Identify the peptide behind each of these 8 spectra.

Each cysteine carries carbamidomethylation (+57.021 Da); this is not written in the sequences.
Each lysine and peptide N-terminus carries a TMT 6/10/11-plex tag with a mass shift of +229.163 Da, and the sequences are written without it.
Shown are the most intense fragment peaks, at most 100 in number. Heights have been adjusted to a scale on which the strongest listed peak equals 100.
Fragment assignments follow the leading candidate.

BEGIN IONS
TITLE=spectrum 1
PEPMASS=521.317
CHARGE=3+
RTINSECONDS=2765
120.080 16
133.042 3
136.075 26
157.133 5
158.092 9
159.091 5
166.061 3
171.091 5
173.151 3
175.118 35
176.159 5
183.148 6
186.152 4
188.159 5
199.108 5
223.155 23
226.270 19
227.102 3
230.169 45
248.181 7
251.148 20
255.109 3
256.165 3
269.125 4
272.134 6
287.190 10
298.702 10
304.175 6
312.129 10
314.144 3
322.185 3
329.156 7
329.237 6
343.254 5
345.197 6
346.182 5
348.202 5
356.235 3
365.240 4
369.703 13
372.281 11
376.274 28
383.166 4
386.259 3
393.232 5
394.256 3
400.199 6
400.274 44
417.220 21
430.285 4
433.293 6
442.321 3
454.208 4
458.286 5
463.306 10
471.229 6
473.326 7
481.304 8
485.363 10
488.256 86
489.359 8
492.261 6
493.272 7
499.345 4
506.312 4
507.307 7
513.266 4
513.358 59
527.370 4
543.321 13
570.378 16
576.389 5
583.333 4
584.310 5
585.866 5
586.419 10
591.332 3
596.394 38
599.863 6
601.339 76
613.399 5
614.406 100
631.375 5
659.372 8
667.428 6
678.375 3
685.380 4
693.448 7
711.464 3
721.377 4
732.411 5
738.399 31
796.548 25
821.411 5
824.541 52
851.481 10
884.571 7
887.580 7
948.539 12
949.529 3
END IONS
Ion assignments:
175.12 → y1 +R
346.18 → y3 +GN
417.22 → y4 +A
488.26 → y5 +A
601.34 → y6 +L
738.40 → y7 +H
369.70 → y7++
851.48 → y8 +L
948.54 → y9 +P
287.19 → b1 +G
400.27 → b2 +L
513.36 → b3 +L
614.41 → b4 +T
711.46 → b5 +P
824.54 → b6 +L
481.30 → b7++ +H
158.09 → y1-NH3
272.13 → y2-NH3
329.16 → y3-NH3
471.23 → y5-NH3
584.31 → y6-NH3
721.38 → y7-NH3
596.39 → b4-H2O
693.45 → b5-H2O
372.28 → a2
485.36 → a3
796.55 → a6
199.11 → int(TP)
223.16 → int(LH-CO)
251.15 → int(LH)
256.17 → int(LAA)
314.14 → int(AAGN)
322.19 → int(HLA)
348.20 → int(PLH)
230.17 → tag ion
Ranked matches: {"GLLTPLHLAAGNR": "almost certain, 99%"}
Taxon: Homo sapiens; Observed mass: 1560.929 Da

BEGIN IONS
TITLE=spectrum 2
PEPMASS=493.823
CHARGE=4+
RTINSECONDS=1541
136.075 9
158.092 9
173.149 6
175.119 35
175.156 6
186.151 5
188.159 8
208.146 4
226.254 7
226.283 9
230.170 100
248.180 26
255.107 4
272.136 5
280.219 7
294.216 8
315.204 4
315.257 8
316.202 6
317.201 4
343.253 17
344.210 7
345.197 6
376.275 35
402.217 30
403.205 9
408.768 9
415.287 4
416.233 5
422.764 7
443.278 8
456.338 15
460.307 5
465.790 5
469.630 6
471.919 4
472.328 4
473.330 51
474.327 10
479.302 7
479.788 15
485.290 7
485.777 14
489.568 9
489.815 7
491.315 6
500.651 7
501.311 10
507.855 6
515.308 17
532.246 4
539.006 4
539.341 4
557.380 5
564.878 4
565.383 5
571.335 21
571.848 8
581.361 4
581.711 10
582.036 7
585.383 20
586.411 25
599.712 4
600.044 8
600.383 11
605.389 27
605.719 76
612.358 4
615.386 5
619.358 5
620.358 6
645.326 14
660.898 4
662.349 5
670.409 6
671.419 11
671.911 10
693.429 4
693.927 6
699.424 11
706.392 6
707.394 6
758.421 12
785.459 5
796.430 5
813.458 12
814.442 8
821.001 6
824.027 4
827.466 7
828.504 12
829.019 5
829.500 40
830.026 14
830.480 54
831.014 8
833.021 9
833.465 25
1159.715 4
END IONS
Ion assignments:
376.28 → y1 +K
473.33 → y2 +P
507.86 → y5++ +ALK
564.88 → y6++ +N
315.20 → y7++++ +E
693.43 → y8++ +Q
294.22 → b1++ +K
422.76 → b3++ +QE
479.79 → b4++ +N
515.31 → b5++ +A
571.85 → b6++ +L
500.65 → b7+++ +K
489.57 → prec-NH3++++
230.17 → tag ion
489.82 → prec-NH3++++ M+1
565.38 → y6++ M+1
693.93 → y8++ M+1
Ranked matches: {"KQENALKPK": "highly likely, 90%"}
Taxon: Homo sapiens; Observed mass: 1971.263 Da

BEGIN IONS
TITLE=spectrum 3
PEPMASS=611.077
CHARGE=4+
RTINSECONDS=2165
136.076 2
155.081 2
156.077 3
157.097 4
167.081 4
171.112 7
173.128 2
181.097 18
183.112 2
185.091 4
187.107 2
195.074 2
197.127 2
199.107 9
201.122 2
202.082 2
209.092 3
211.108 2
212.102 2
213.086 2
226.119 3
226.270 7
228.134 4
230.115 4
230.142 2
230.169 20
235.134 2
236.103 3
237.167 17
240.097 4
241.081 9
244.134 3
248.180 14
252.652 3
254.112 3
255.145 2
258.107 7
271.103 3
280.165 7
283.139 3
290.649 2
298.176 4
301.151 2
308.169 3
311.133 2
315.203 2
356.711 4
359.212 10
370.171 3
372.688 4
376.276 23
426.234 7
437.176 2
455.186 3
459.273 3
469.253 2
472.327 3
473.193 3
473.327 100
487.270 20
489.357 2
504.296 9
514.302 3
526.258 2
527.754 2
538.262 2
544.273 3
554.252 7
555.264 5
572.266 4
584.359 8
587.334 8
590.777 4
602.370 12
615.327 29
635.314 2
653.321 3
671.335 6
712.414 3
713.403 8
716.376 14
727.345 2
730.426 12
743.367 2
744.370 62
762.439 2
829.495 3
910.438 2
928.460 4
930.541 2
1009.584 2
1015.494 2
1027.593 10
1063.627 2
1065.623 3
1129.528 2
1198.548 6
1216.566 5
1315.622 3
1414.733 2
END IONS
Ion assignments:
376.28 → y1 +K
473.33 → y2 +P
237.17 → y2++
602.37 → y3 +E
730.43 → y4 +Q
829.50 → y5 +V
930.54 → y6 +T
1027.59 → y7 +P
514.30 → y7++
359.21 → b1 +E
487.27 → b2 +Q
615.33 → b3 +Q
744.37 → b4 +E
928.46 → b6 +PS
1015.49 → b7 +S
1129.53 → b9 +GG
1216.57 → b10 +S
1315.62 → b11 +V
584.36 → y3-H2O
712.41 → y4-H2O
713.40 → y4-NH3
356.71 → y4-H2O++
1009.58 → y7-H2O
727.35 → b4-NH3
910.44 → b6-H2O
1198.55 → b10-H2O
459.27 → a2
587.33 → a3
716.38 → a4
157.10 → int(PS-CO)
167.08 → int(PS-H2O)
171.11 → int(PT-CO)
173.13 → int(TV-CO)
181.10 → int(PT-H2O)
183.11 → int(TV-H2O)
185.09 → int(PS)
187.11 → int(SV)
197.13 → int(VP)
199.11 → int(PT)
201.12 → int(TV)
202.08 → int(SGG)
228.13 → int(VQ)
230.12 → int(QE-CO)
240.10 → int(QE-H2O)
258.11 → int(QE)
280.17 → int(VPT-H2O)
298.18 → int(VPT)
301.15 → int(GGSV)
426.23 → int(PTVQ)
230.17 → tag ion
Ranked matches: {"EQQEPSSGGSVVPTVQEPK": "almost certain, 99%"}
Taxon: Homo sapiens; Observed mass: 2440.279 Da

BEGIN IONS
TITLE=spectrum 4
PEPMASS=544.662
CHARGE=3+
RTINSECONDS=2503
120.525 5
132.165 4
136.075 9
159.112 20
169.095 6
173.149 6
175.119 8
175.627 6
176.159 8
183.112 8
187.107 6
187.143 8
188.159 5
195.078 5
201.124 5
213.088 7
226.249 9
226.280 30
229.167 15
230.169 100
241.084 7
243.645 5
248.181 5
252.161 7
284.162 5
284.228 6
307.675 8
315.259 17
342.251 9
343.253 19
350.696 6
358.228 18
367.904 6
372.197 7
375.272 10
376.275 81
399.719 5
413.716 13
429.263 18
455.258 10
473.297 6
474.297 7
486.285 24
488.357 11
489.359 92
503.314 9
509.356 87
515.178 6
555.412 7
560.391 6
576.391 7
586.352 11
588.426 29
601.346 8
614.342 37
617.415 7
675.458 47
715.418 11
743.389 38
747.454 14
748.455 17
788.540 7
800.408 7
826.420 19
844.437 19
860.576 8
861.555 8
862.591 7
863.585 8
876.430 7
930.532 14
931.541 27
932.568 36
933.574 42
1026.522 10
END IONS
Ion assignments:
376.28 → y1 +K
489.36 → y2 +L
588.43 → y3 +V
675.46 → y4 +S
788.54 → y5 +L
358.23 → b1 +Q
429.26 → b2 +A
486.29 → b3 +G
614.34 → b4 +Q
743.39 → b5 +E
844.44 → b6 +T
826.42 → b6-H2O
586.35 → a4
230.17 → tag ion
Ranked matches: {"QAGQETLSVLK": "almost certain, 99%"}
Taxon: Homo sapiens; Observed mass: 1630.964 Da

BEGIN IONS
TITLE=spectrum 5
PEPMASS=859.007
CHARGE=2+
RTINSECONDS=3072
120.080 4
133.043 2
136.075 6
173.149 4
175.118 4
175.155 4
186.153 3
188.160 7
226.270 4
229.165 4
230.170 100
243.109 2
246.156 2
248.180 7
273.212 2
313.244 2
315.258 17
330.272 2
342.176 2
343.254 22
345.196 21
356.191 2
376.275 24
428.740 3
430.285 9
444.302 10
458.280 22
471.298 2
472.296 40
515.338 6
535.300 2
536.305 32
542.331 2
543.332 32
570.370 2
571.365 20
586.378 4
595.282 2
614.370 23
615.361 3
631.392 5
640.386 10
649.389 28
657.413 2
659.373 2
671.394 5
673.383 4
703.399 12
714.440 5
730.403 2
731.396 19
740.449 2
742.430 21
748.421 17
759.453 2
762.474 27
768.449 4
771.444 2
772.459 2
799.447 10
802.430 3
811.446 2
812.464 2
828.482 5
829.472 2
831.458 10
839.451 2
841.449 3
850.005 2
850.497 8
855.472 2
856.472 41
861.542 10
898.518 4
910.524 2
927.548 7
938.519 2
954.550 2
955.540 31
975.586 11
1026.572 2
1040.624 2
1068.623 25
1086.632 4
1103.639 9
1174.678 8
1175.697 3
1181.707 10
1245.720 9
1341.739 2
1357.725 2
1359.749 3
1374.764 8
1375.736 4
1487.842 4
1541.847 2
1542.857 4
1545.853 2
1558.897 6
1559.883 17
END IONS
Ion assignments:
376.28 → y1 +K
536.31 → y2 +C
649.39 → y3 +L
762.47 → y4 +L
861.54 → y5 +V
975.59 → y6 +N
1103.64 → y7 +Q
1174.68 → y8 +A
1245.72 → y9 +A
1374.76 → y10 +E
343.25 → b1 +L
472.30 → b2 +E
543.33 → b3 +A
614.37 → b4 +A
742.43 → b5 +Q
856.47 → b6 +N
955.54 → b7 +V
1068.62 → b8 +L
1181.71 → b9 +L
1341.74 → b10 +C
1357.73 → y10-NH3
839.45 → b6-NH3
938.52 → b7-NH3
315.26 → a1
444.30 → a2
515.34 → a3
586.38 → a4
828.48 → a6
927.55 → a7
1040.62 → a8
850.01 → prec-H2O++
850.50 → prec-NH3++
243.11 → int(QN)
342.18 → int(QNV)
133.04 → imm(C(cam))
230.17 → tag ion
Ranked matches: {"LEAAQNVLLCK": "almost certain, 99%"}
Taxon: Homo sapiens; Observed mass: 1715.999 Da

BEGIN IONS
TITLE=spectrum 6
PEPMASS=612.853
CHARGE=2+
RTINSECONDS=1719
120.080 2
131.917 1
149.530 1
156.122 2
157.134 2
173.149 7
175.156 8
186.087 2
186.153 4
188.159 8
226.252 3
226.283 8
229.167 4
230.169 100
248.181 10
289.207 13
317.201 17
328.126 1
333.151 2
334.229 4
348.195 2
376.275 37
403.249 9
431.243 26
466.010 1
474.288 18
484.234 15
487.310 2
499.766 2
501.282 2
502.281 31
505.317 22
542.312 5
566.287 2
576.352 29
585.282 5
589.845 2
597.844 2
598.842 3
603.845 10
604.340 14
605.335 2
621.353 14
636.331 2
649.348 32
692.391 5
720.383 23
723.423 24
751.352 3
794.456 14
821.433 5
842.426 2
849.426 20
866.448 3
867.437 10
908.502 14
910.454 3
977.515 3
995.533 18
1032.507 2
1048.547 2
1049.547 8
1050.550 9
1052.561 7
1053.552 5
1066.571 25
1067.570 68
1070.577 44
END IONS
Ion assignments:
376.28 → y1 +K
505.32 → y2 +E
576.35 → y3 +A
723.42 → y4 +F
794.46 → y5 +A
908.50 → y6 +N
317.20 → b1 +S
431.24 → b2 +N
502.28 → b3 +A
649.35 → b4 +F
720.38 → b5 +A
849.43 → b6 +E
487.31 → y2-H2O
289.21 → a1
403.25 → a2
474.29 → a3
621.35 → a4
692.39 → a5
821.43 → a6
603.85 → prec-H2O++
604.34 → prec-NH3++
186.09 → int(NA)
120.08 → imm(F)
230.17 → tag ion
Ranked matches: {"SNAFAEK": "almost certain, 99%"}
Taxon: Homo sapiens; Observed mass: 1223.691 Da

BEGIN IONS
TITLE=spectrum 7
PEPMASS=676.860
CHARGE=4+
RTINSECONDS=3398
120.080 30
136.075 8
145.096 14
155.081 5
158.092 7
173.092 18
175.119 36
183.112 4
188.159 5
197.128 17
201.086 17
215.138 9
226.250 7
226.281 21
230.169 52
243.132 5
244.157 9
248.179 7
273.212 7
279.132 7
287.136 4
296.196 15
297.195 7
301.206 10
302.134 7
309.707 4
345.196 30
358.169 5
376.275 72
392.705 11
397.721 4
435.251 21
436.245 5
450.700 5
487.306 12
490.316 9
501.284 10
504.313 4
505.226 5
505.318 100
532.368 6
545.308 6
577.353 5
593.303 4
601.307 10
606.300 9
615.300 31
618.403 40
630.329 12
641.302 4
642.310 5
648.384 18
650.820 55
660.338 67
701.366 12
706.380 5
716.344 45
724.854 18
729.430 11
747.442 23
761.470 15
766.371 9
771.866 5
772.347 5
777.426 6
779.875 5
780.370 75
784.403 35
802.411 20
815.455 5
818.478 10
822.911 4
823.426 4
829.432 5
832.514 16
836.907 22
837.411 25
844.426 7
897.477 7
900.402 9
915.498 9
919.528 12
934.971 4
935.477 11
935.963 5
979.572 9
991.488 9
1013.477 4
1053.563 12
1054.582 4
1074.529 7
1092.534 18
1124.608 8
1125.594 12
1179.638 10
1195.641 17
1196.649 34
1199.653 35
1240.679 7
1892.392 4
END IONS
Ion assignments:
376.28 → y1 +K
505.32 → y2 +E
618.40 → y3 +I
309.71 → y3++
747.44 → y4 +E
818.48 → y5 +A
919.53 → y6 +T
345.20 → b1 +D
545.31 → b3 +SL
660.34 → b4 +D
844.43 → b6 +PS
991.49 → b7 +F
1092.53 → b8 +T
615.30 → b9++ +H
650.82 → b10++ +A
716.34 → b11++ +M
780.37 → b12++ +Q
836.91 → b13++ +L
487.31 → y2-H2O
244.16 → y2-H2O++
729.43 → y4-H2O
1074.53 → b8-H2O
606.30 → b9-H2O++
934.97 → b15-H2O++
145.10 → int(TA-CO)
155.08 → int(TA-H2O)
173.09 → int(TA)
197.13 → int(LT-H2O)
201.09 → int(AE)
215.14 → int(LT)
243.13 → int(EI)
302.13 → int(TAE)
641.30 → int(PSFTHA)
120.08 → imm(F)
230.17 → tag ion
837.41 → b13++ M+1
Ranked matches: {"DSLDPSFTHAMQLLTAEIEK": "almost certain, 99%"}
Taxon: Homo sapiens; Observed mass: 2703.411 Da

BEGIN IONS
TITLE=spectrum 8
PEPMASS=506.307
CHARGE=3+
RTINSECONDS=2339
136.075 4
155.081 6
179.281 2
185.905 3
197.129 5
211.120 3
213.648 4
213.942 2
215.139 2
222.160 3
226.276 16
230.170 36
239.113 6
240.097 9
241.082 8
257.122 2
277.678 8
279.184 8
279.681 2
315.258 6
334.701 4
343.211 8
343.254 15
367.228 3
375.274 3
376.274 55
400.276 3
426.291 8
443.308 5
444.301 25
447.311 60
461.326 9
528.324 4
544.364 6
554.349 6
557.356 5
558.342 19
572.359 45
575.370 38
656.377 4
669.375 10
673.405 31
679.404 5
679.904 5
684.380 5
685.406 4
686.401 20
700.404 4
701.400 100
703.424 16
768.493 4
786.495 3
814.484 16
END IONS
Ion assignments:
376.27 → y1 +K
447.31 → y2 +A
575.37 → y3 +Q
703.42 → y4 +Q
343.25 → b1 +L
444.30 → b2 +T
572.36 → b3 +Q
701.40 → b4 +E
814.48 → b5 +L
557.36 → y3-H2O
558.34 → y3-NH3
686.40 → y4-NH3
426.29 → b2-H2O
554.35 → b3-H2O
684.38 → b4-NH3
315.26 → a1
544.36 → a3
673.41 → a4
786.50 → a5
257.12 → int(QQ)
230.17 → tag ion
Ranked matches: {"LTQELQQAK": "almost certain, 99%"}
Taxon: Homo sapiens; Observed mass: 1515.899 Da

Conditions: Species of origin: Homo sapiens. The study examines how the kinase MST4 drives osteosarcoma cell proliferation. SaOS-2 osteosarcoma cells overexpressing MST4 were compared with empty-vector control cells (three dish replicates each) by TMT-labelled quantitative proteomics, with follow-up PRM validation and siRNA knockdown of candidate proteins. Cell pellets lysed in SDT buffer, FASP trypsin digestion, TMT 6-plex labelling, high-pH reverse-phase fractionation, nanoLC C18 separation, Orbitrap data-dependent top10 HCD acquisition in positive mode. Sample conditions: strain: SaOS-2; material: osteosarcoma cells; tmt mix: MST4 overexpression and empty vector control, three replicates each. The digest was prepared with trypsin. Fragmentation was carried out by HCD, with Orbitrap Fusion as the instrument.